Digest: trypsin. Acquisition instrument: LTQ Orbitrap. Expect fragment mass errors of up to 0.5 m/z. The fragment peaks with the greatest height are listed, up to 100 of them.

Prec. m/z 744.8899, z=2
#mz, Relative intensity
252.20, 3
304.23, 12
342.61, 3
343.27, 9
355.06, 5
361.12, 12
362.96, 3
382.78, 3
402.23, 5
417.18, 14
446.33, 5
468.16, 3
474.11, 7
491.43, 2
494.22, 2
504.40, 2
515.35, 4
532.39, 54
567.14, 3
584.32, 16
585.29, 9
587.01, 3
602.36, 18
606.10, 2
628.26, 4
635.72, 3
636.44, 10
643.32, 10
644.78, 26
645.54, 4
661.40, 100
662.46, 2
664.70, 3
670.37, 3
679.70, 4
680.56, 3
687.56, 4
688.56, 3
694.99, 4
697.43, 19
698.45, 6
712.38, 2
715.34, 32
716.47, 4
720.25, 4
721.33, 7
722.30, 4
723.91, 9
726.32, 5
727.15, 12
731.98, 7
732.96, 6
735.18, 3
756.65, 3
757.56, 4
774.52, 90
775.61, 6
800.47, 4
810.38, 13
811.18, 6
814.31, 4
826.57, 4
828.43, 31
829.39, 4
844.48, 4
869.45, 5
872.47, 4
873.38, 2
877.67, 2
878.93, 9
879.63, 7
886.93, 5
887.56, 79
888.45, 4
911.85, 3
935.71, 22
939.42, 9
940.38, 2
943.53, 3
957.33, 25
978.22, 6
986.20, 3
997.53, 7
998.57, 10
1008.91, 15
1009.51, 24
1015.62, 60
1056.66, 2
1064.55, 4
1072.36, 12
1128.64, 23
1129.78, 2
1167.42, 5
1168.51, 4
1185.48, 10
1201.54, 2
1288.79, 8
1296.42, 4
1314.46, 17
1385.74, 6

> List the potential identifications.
{"LSC[Carbamidomethyl]LQLLEDLER": "high, 99%"}

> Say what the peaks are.
y2: 304.23
y3: 417.18
y4: 532.39
y5: 661.40
y6: 774.52
y7: 887.56
y8: 1015.62
y9: 1128.64
y10: 1288.79
y10(2+): 644.78
b3: 361.12
b4: 474.11
b5: 602.36
b6: 715.34
b7: 828.43
b8: 957.33
b9: 1072.36
b10: 1185.48
b11: 1314.46
y5-H2O: 643.32
y7-H2O: 869.45
y8-H2O: 997.53
y8-NH3: 998.57
b3-H2O: 343.27
b5-H2O: 584.32
b6-H2O: 697.43
b7-H2O: 810.38
b8-H2O: 939.42
a4: 446.33
y5 13C: 662.46
b6 13C: 716.47
y6 13C: 775.61
b7-H2O 13C: 811.18
b7 13C: 829.39
y7 13C: 888.45
y9 13C: 1129.78

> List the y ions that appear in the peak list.
y2, y3, y4, y5, y6, y7, y8, y9 and y10.